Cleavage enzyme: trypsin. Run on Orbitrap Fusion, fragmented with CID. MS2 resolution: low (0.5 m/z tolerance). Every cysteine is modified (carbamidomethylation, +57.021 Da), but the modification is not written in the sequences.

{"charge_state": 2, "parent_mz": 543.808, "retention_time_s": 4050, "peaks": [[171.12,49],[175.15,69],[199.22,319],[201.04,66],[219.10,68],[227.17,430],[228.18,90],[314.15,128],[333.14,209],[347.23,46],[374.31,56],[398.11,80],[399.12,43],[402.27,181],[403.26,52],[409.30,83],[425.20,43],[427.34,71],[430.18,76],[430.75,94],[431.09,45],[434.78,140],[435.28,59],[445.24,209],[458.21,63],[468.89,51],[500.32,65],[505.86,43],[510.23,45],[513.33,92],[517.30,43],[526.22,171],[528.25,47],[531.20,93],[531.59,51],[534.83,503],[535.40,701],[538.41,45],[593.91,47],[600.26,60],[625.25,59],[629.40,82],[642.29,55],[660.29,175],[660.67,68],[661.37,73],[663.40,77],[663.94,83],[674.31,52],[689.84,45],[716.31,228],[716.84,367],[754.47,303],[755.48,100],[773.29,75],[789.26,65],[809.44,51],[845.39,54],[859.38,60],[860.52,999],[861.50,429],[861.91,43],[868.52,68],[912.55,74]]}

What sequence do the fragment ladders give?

The precursor has m/z 543.808 and charge 2+, which gives a neutral mass of 1085.601 Da.

y series, read from the C-terminus, starting from water plus a proton (19.018):
y1 175.15: +156.13 = R
y 402.27: +227.12 = maybe A + R, or K/Q + V, or L/I + N; order not shown
y 531.20: +128.93 = E
y 660.29: +129.09 = E
y 860.52: +200.23 = maybe A + E, or L/I + S, or T + V; order not shown
Remainder from the last y ion to MH+: 226.09 = maybe E + P, or L/I + L/I; order not shown

The b series is read from the N-terminus and starts from a proton (1.007):
b2 227.17: +226.16 = maybe E + P, or L/I + L/I; order not shown
b3 314.15: +86.98 = S
b4 427.34: +113.19 = L/I
b 912.55: +485.21 = a stretch that the mass alone does not identify
Subtract the last b ion from the whole peptide (MH+, less water): 156.05 = R

Partial sequence: [226.16 Da]SLEE[227.12 Da]R. Read L as L or I.

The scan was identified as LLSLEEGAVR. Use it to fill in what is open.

226.16: LL, 226.168 by calculation
227.12: GAV, 227.127 by calculation
Its calculated mass is 1085.608 Da, and the precursor gives 1085.601.

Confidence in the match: secure, 99%
Annotated peaks: {"860.52": "y8", "534.83": "p-18^2+", "227.17": "b2", "861.50": "y8 M+1", "199.22": "a2", "402.27": "y4", "660.29": "y6", "314.15": "b3", "430.75": "y8^2+", "531.20": "y5", "513.33": "y5-18", "409.30": "b4-18", "912.55": "b9", "427.34": "b4", "175.15": "y1", "642.29": "y6-18", "403.26": "y4 M+1"}